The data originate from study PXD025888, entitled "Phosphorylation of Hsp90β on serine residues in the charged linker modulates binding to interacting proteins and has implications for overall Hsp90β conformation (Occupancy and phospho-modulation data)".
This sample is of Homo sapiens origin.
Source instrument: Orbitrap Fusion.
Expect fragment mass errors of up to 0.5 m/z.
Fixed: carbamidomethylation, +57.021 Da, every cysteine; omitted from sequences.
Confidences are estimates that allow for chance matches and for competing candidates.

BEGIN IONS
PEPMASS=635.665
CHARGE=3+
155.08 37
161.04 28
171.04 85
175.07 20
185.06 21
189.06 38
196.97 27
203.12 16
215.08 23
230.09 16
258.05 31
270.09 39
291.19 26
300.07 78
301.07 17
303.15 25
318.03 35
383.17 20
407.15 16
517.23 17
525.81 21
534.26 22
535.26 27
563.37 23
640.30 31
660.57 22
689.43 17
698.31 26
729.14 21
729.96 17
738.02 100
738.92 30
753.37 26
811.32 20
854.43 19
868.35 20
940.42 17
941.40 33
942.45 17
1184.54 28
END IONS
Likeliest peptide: STELPGK(+8)NESTIEQIDK(+8) (high, 99%)
PTMs: a heavy SILAC label on K7 and a heavy SILAC label on K17
Calculated mass: 1903.9709 Da
Intensity explained: 58%
Organism: Homo sapiens
Precursor neutral mass: 1903.973 Da
Fragment assignments: y1 (155.08), y2 (270.09), y3 (383.17), y5 (640.30), y6 (753.37), y7 (854.43), y8 (941.40), y10 (1184.54), y12 2+ (689.43), y13 2+ (738.02), b2 (189.06), b3 (318.03), b13 2+ (698.31), b2-H2O (171.04), b3-H2O (300.07), b10-H2O 2+ (517.23), a2 (161.04), y8 isotope (942.45)